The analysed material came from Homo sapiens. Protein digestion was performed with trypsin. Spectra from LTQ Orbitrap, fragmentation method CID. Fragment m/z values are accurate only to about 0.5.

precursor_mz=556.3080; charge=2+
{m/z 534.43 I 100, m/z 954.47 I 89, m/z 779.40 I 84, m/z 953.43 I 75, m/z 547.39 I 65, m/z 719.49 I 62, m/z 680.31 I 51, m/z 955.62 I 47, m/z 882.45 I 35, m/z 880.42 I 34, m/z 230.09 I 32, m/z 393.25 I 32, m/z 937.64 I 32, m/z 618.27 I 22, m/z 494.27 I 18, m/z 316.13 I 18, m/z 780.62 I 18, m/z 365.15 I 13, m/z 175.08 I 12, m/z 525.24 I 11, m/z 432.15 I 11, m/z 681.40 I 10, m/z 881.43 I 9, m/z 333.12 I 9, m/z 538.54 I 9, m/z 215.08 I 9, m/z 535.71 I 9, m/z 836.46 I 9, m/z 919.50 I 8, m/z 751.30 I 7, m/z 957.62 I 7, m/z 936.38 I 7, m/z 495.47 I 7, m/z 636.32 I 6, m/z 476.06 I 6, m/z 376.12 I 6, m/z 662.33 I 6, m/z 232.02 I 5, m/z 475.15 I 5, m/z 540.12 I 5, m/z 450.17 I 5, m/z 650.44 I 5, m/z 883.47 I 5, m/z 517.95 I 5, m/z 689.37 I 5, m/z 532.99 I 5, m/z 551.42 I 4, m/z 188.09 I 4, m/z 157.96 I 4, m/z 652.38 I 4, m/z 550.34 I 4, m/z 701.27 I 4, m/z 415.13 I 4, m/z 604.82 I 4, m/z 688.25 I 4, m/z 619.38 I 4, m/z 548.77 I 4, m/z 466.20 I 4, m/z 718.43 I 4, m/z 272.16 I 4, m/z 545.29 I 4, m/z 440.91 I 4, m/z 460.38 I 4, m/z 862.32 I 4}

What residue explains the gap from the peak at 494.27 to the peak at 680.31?
Observed difference: 186.04. Matching residue: tryptophan (W). Residue mass: 186.08.

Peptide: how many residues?
The peptide is 7 residues long.

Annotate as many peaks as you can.
157.96 y1-NH3, 175.08 y1, 215.08 y2-NH3, 232.02 y2, 316.13 y3-NH3, 333.12 y3, 365.15 a1, 393.25 b1, 415.13 y4-NH3, 432.15 y4, 466.20 a2, 494.27 b2, 495.47 b2 M+1, 547.39 prec-H2O++, 618.27 y5, 619.38 y5 M+1, 652.38 a3, 662.33 b3-H2O, 680.31 b3, 681.40 b3 M+1, 701.27 y6-H2O, 719.49 y6, 779.40 b4, 880.42 b5, 881.43 b5 M+1, 919.50 b6-H2O

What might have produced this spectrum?
[+229.1629]-YTWVTGR
Certainty: 99%
Could also be: none